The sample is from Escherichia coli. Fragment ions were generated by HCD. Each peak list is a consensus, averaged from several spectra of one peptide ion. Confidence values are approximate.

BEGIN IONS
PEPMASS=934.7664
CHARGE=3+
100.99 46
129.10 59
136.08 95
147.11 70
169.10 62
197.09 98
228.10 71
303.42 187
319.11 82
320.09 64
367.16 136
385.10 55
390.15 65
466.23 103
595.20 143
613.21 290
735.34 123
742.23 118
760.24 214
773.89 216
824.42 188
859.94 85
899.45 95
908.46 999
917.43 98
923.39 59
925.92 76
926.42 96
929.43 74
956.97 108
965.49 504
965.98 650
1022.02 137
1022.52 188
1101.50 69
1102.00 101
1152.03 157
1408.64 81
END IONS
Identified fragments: {"y19 2+": 908.46, "y20 2+ isotope": 965.98, "y20 2+": 965.49, "b6": 613.21, "y16 2+": 773.89, "b7": 760.24, "y17 2+": 824.42, "y21 2+ isotope": 1022.52, "b6-H2O": 595.20, "y21 2+": 1022.02, "b7-H2O": 742.23, "y20-NH3 2+": 956.97, "y19-H2O 2+": 899.45, "y18 2+": 859.94, "y1": 147.11, "int. GDM(ox)": 320.09, "int. PA": 169.10, "y1-H2O": 129.10}
Best hit: Q(pyro)VDDGDM(ox)INPATGSDDLGGTRASIGNVK
Posterior probability: 90%
Elemental formula: C113H184N34O47S | Stretches of unproven order: Q1-D6, G13-V27